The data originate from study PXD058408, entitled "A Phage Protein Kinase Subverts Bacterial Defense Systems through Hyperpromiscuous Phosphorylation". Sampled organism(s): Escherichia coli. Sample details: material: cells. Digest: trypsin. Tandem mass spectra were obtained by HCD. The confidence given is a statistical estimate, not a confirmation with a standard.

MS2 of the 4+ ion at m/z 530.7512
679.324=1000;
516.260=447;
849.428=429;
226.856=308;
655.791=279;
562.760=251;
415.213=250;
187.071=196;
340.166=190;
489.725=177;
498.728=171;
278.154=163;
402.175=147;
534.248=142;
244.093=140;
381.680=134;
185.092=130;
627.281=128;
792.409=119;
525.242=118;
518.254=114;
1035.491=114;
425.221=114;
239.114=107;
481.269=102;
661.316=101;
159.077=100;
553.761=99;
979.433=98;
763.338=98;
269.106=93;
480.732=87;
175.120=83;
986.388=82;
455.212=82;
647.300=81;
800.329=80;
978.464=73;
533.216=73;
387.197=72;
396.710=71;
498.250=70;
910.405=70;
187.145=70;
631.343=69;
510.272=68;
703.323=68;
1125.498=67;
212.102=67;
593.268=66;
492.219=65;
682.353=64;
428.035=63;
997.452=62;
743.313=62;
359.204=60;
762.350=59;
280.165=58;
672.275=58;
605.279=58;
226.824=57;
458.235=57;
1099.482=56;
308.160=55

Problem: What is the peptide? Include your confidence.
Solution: QTLGQHDFSAGEGLYTHMK
Confidence: near certain

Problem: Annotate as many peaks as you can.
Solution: 278.154 y2, 415.213 y3, 516.260 y4, 679.324 y5, 340.166 y5++, 792.409 y6, 396.710 y6++, 849.428 y7, 425.221 y7++, 978.464 y8, 1035.491 y9, 518.254 y9++, 553.761 y10++, 593.268 y16+++, 498.250 y4-H2O, 661.316 y5-H2O, 480.732 y8-H2O++, 212.102 b2-H2O, 510.272 b5-H2O, 762.350 b7-H2O, 763.338 b7-NH3, 381.680 b7-H2O++, 910.405 b8-NH3, 455.212 b8-H2O++, 997.452 b9-NH3, 498.728 b9-H2O++, 534.248 b10-H2O++, 1125.498 b11-NH3, 562.760 b11-H2O++, 627.281 b12-H2O++, 655.791 b13-H2O++, 159.077 internal SA, 187.071 internal GE, 239.114 internal TH, 244.093 internal GEG, 269.106 internal HM, 402.175 internal YTH, 533.216 internal YTHM